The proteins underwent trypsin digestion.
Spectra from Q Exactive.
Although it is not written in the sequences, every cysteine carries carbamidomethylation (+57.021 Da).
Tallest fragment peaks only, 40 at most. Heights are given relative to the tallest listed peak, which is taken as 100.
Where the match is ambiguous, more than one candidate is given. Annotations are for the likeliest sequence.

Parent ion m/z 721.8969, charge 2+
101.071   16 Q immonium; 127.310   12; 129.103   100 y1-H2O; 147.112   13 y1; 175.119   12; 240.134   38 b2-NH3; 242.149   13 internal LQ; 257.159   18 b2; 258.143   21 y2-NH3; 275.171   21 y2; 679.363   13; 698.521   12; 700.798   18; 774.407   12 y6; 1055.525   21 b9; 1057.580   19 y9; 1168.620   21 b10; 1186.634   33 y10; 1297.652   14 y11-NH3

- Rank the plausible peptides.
    KQEGLLQEEIQK (firm, 99%)

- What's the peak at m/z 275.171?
  m/z 275.171 is assigned as y2, that is, the last 2 residues (QK), charge 1+.

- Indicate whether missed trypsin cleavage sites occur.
  The chain stayed uncut after K1, which makes 1.